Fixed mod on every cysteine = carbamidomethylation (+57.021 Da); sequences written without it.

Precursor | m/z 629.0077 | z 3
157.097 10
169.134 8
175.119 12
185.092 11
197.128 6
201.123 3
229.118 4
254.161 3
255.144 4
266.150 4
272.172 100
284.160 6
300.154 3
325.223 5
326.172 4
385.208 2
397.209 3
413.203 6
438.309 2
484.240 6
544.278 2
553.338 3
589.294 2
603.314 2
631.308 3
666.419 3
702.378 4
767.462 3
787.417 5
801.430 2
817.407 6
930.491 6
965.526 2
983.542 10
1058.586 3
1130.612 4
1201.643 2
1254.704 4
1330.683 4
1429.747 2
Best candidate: SPVEAFPVKLDLTTDPR
Match confidence: high, 99%
Could also be: none
Modified residues: none
Molecular formula: C85H137N21O27
Theoretical neutral mass: 1883.9993 Da
Mass error: +1.1 ppm
Backbone bonds with an ion: 12 of 16
Protein match: Fetuin B (FETUB, A0A452RLE8)
Protein positions: 323-339
Neutral mass: 1884.001 Da
Peaks accounted for: 157.097 a2, 169.134 int(PV-CO), 175.119 y1, 185.092 b2, 197.128 int(PV), 201.123 int(VE-CO), 229.118 int(VE), 254.161 y2-H2O, 255.144 y2-NH3, 266.150 b3-H2O, 272.172 y2, 284.160 b3, 300.154 int(VEA), 325.223 int(PVK), 326.172 int(PVE), 385.208 a4, 397.209 int(PVEA), 413.203 b4, 438.309 int(PVKL), 484.240 b5, 544.278 int(PVEAF), 553.338 int(PVKLD), 589.294 y5, 603.314 a6, 631.308 b6, 666.419 int(PVKLDL), 702.378 y6, 801.430 y14^2, 817.407 y7, 930.491 y8, 1058.586 y9, 1254.704 y11

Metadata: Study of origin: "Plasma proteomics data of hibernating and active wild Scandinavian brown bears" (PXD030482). Sample source (organism): Ursus arctos arctos. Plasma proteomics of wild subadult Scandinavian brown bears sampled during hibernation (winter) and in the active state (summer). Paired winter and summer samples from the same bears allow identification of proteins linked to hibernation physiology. Sample details: material: blood plasma (EDTA); extract: 50K MWCO filter permeate. Digest: trypsin. The spectra come from Q Exactive HF, and fragmentation was by HCD.